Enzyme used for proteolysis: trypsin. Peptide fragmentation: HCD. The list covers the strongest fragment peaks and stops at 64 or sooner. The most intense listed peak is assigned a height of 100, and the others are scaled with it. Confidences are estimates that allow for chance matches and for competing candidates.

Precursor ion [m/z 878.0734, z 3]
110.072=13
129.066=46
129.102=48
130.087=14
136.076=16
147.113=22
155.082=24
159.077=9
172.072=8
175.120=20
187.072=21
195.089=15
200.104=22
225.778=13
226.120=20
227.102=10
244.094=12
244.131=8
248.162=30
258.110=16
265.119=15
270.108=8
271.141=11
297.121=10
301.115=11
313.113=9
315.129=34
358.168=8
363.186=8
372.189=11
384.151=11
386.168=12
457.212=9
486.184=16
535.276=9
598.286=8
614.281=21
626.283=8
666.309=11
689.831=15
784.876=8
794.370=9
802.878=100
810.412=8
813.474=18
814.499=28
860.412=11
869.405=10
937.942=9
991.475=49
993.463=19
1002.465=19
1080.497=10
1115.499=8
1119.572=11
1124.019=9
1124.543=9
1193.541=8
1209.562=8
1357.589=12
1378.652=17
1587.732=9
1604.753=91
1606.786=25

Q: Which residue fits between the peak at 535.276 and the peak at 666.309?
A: Delta = 131.033; match: methionine (M) (residue mass 131.040).

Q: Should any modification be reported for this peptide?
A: Nope.

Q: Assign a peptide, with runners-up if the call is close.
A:
1. GAADASGVENGVPESGDKPVEMATDTK 0.99

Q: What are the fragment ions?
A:
y1 147.113
y2 248.162
y3 363.186
y5 535.276
y6 666.309
y9 991.475
y10 1119.572
y13 1378.652
y13++ 689.831
y15 1604.753
y15++ 802.878
y18++ 937.942
y19++ 1002.465
y21++ 1080.497
y22++ 1124.019
b2 129.066
b3 200.104
b4 315.129
b5 386.168
y1-H2O 129.102
y1-NH3 130.087
y15-NH3 1587.732
y15-NH3++ 794.370
y19-H2O++ 993.463
y22-NH3++ 1115.499
b4-H2O 297.121
internal AS 159.077
internal NG 172.072
internal AD 187.072
internal PE 227.102
internal EN 244.094
internal DK 244.131
internal AAD 258.110
internal NGV 271.141
internal ENG 301.115
internal PVEM 457.212
internal PESGD 486.184
internal PESGDK 614.281

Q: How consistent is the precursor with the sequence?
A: That is an error of +0.5 ppm, since the calculated m/z is 878.0729.

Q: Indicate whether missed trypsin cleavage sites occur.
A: There are none.

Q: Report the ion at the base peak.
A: The identity of the m/z 802.878 peak is y15++: the last 15 residues (PESGDKPVEMATDTK), charge 2+.

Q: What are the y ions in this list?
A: y1, y2, y3, y5, y6, y9, y10, y13, y15, y18, y19, y21 and y22.